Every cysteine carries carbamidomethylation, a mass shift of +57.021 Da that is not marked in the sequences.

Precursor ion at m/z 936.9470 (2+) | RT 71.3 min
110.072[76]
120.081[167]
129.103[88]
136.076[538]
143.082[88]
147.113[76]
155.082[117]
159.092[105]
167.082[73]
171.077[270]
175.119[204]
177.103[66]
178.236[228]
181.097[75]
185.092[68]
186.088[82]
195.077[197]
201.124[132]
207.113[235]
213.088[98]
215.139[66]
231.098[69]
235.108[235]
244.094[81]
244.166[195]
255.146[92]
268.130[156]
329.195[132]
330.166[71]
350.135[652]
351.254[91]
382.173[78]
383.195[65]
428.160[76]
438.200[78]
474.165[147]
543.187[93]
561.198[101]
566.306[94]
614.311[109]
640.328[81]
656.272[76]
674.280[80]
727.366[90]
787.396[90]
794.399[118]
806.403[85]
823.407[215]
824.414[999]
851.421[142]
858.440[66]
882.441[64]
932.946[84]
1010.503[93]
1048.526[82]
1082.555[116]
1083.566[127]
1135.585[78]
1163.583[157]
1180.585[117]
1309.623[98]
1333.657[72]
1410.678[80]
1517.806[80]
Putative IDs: {"YADLTEDQLPSCESLK(+4)": "very high"}
Modified residues: a SILAC label on K16; Elemental formula: C79H121[2H]4N19O31S; Calculated monoisotopic mass: 1871.8761 Da; Mass error: +1.8 ppm; Protein: Phosphoglycerate mutase 1 (PGAM1, P18669); Residues: 142-157; Measured neutral mass: 1871.879 Da; Order not fixed by the main ion series: Y1-A2, D7-L9, C12-E13, S14-K16
Assignments: 136.076 -> imm. Y | 207.113 -> a(2) | 235.108 -> b(2) | 330.166 -> internal DLT | 350.135 -> b(3) | 351.254 -> y(3) | 474.165 -> internal PSCE | 561.198 -> internal PSCES | 640.328 -> y(5) | 674.280 -> internal PSCESL | 727.366 -> y(6) | 806.403 -> y(7)-H2O | 824.414 -> y(7) | 1048.526 -> y(9)-NH3 | 1180.585 -> y(10) | 1309.623 -> y(11) | 1410.678 -> y(12)

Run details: The sample derives from Homo sapiens. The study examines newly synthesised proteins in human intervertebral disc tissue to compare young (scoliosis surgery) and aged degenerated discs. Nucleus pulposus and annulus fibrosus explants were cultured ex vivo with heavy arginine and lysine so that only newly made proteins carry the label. The protease used was trypsin. MS instrument: Orbitrap Fusion Lumos | fragmentation: HCD.